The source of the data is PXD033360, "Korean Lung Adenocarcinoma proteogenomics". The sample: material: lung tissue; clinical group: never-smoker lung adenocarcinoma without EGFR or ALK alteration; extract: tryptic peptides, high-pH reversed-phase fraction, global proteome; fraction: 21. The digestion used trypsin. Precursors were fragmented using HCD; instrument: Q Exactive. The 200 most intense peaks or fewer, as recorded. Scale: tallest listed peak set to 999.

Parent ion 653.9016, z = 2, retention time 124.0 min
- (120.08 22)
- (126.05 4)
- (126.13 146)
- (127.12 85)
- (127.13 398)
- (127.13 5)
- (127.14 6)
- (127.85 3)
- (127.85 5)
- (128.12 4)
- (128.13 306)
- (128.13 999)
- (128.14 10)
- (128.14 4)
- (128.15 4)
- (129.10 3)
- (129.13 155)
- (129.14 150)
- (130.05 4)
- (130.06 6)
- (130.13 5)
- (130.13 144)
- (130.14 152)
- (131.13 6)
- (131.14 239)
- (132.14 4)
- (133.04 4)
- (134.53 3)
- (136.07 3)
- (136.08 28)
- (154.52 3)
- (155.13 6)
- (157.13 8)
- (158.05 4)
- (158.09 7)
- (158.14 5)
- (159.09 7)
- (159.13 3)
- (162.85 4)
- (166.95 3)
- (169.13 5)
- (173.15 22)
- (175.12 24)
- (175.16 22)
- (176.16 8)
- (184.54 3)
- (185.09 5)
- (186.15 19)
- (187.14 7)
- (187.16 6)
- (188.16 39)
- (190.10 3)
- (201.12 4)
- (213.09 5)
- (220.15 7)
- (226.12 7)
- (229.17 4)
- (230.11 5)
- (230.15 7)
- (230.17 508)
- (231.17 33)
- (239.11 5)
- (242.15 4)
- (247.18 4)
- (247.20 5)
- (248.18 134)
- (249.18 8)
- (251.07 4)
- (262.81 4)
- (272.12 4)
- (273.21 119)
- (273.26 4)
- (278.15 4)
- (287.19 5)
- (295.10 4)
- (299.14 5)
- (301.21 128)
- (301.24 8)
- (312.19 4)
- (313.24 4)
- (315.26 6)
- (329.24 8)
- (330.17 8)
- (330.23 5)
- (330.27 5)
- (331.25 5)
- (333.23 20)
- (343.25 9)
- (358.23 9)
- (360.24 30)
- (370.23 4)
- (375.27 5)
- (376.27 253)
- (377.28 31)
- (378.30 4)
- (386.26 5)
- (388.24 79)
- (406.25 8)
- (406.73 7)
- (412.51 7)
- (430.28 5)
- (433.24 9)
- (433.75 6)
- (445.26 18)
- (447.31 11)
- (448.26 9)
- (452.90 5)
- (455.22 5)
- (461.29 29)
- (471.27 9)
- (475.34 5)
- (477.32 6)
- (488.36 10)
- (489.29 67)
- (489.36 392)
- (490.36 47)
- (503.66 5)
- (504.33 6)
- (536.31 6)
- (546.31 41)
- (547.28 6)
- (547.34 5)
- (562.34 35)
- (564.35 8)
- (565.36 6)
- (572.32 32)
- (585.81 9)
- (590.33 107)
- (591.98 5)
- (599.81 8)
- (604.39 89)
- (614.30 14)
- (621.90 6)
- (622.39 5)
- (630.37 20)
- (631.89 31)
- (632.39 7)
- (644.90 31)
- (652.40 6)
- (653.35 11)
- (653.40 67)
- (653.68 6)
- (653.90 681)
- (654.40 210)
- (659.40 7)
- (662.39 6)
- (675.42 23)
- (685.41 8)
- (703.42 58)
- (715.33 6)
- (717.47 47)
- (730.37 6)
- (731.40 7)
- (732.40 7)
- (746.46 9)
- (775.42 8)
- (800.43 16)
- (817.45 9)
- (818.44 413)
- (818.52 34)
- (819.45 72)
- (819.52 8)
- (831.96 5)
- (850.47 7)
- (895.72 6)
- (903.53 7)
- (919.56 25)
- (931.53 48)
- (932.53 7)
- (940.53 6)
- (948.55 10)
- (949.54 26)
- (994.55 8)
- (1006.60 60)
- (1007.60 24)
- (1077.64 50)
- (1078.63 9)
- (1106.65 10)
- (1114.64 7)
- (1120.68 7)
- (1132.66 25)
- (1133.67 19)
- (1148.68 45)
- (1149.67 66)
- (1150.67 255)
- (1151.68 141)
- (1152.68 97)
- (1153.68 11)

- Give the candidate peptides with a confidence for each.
  [+229.1629]-ASTTLDIK[+229.1629]
Estimated confidence: 99%

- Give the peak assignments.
  tag reporter at 126.13 | tag reporter at 127.12 | tag reporter at 127.13 | tag reporter at 127.13 | tag reporter at 127.14 | tag reporter at 128.13 | tag reporter at 128.13 | tag reporter at 128.14 | tag reporter at 128.14 | tag reporter at 129.13 | tag reporter at 129.14 | tag reporter at 130.13 | tag reporter at 130.13 | tag reporter at 130.14 | tag reporter at 131.13 | tag reporter at 131.14 | tag reporter 13C at 132.14 | whole tag at 230.17 | whole tag 13C at 231.17 | a(1) at 273.21 | b(1) at 301.21 | internal TLD at 330.17 | a(2) at 360.24 | b(2)-H2O at 370.23 | y(1) at 376.27 | y(1) 13C at 377.28 | b(2) at 388.24 | a(3) at 461.29 | b(3)-H2O at 471.27 | b(3) at 489.29 | y(2) at 489.36 | y(2) 13C at 490.36 | a(4) at 562.34 | b(4)-H2O at 572.32 | b(4) at 590.33 | y(3) at 604.39 | p-H2O²⁺ at 644.90 | p²⁺ at 653.90 | p²⁺ 13C at 654.40 | a(5) at 675.42 | b(5)-H2O at 685.41 | b(5) at 703.42 | y(4) at 717.47 | b(6)-H2O at 800.43 | b(6) at 818.44 | y(5) at 818.52 | b(6) 13C at 819.45 | y(5) 13C at 819.52 | a(7) at 903.53 | y(6) at 919.56 | b(7) at 931.53 | b(7) 13C at 932.53 | y(7) at 1006.60 | y(7) 13C at 1007.60

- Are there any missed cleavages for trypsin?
  The peptide contains none.

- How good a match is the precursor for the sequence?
  m/z calculated: 653.9028. Resulting error: -1.8 ppm.

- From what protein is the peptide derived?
  Microtubule-associated protein 1B (MAP1B, P46821), residues 1233 to 1240.

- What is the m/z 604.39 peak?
  m/z 604.39 is identified as y(3), representing the last 3 residues (DIK), charge 1+.